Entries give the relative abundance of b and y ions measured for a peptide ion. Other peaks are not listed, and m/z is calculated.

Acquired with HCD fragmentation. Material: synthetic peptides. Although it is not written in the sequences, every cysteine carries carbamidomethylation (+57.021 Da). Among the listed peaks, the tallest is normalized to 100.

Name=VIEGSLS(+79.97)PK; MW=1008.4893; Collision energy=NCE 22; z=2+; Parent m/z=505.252
(147.113 m/z, 3)(y1)  (213.160 m/z, 51)(b2)  (244.166 m/z, 4)(y2)  (342.202 m/z, 7)(b3)
(399.176 m/z, 2)(y7 2+)  (399.224 m/z, 1)(b4)  (411.164 m/z, 4)(y3)  (486.256 m/z, 1)(b5)
(524.248 m/z, 2)(y4)  (611.280 m/z, 4)(y5)  (668.302 m/z, 29)(y6)  (797.344 m/z, 100)(y7)
(910.428 m/z, 13)(y8)

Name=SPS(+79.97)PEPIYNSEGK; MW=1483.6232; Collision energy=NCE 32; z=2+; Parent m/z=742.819
(147.113 m/z, 11)(y1)  (185.092 m/z, 7)(b2)  (204.134 m/z, 21)(y2)  (333.177 m/z, 4)(y3)
(352.090 m/z, 13)(b3)  (420.209 m/z, 10)(y4)  (454.230 m/z, 24)(y8 2+)  (534.252 m/z, 16)(y5)
(567.277 m/z, 13)(y10 2+)  (578.186 m/z, 3)(b5)  (697.315 m/z, 28)(y6)  (810.399 m/z, 6)(y7)
(907.452 m/z, 100)(y8)  (1036.495 m/z, 9)(y9)  (1133.547 m/z, 56)(y10)

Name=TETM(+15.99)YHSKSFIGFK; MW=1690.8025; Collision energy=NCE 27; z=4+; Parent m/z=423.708
(147.113 m/z, 36)(y1)  (231.098 m/z, 38)(b2)  (232.647 m/z, 2)(y4 2+)  (294.181 m/z, 9)(y2)
(306.181 m/z, 2)(y5 2+)  (349.697 m/z, 2)(y6 2+)  (351.203 m/z, 59)(y3)  (405.217 m/z, 7)(y10 3+)
(413.745 m/z, 2)(y7 2+)  (454.229 m/z, 11)(y11 3+)  (457.261 m/z, 12)(y8 2+)  (464.287 m/z, 31)(y4)
(487.911 m/z, 100)(y12 3+)  (525.790 m/z, 28)(y9 2+)  (530.926 m/z, 2)(y13 3+)  (607.322 m/z, 57)(y10 2+)
(611.355 m/z, 14)(y5)  (680.840 m/z, 28)(y11 2+)  (698.387 m/z, 38)(y6)  (731.363 m/z, 8)(y12 2+)
(826.482 m/z, 2)(y7)  (913.514 m/z, 8)(y8)

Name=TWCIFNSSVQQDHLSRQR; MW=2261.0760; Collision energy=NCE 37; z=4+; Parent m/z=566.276
(175.119 m/z, 22)(y1)  (266.156 m/z, 3)(y6 3+)  (288.134 m/z, 39)(b2)  (303.178 m/z, 6)(y2)
(398.730 m/z, 100)(y6 2+)  (448.165 m/z, 25)(b3)  (456.244 m/z, 12)(y7 2+)  (520.273 m/z, 26)(y8 2+)
(546.311 m/z, 5)(y4)  (561.249 m/z, 8)(b4)  (584.302 m/z, 59)(y9 2+)  (633.837 m/z, 39)(y10 2+)
(677.353 m/z, 45)(y11 2+)  (720.869 m/z, 51)(y12 2+)  (777.890 m/z, 43)(y13 2+)  (796.454 m/z, 25)(y6)
(851.424 m/z, 71)(y14 2+)

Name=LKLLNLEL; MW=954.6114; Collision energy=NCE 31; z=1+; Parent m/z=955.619
(242.186 m/z, 73)(b2)  (261.145 m/z, 10)(y2)  (355.270 m/z, 100)(b3)  (374.229 m/z, 17)(y3)
(468.354 m/z, 55)(b4)  (488.271 m/z, 12)(y4)  (582.397 m/z, 65)(b5)  (695.481 m/z, 88)(b6)
(714.440 m/z, 15)(y6)  (824.524 m/z, 69)(b7)  (842.535 m/z, 24)(y7)

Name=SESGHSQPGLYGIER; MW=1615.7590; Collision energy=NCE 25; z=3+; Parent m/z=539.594
(175.119 m/z, 3)(y1)  (217.082 m/z, 21)(b2)  (304.162 m/z, 6)(y2)  (319.169 m/z, 34)(y5 2+)
(357.146 m/z, 6)(b7 2+)  (375.711 m/z, 5)(y6 2+)  (405.672 m/z, 3)(b8 2+)  (417.246 m/z, 9)(y3)
(434.183 m/z, 36)(b9 2+)  (452.748 m/z, 53)(y8 2+)  (474.267 m/z, 84)(y4)  (490.725 m/z, 36)(b10 2+)
(498.194 m/z, 2)(b5)  (572.257 m/z, 8)(b11 2+)  (585.226 m/z, 2)(b6)  (600.768 m/z, 2)(b12 2+)
(628.823 m/z, 3)(y11 2+)  (637.330 m/z, 100)(y5)  (657.333 m/z, 3)(y12 2+)  (700.849 m/z, 55)(y13 2+)
(713.285 m/z, 29)(b7)  (750.414 m/z, 18)(y6)  (765.371 m/z, 3)(y14 2+)  (807.436 m/z, 12)(y7)
(867.359 m/z, 32)(b9)  (904.489 m/z, 16)(y8)  (980.443 m/z, 26)(b10)  (1119.579 m/z, 1)(y10)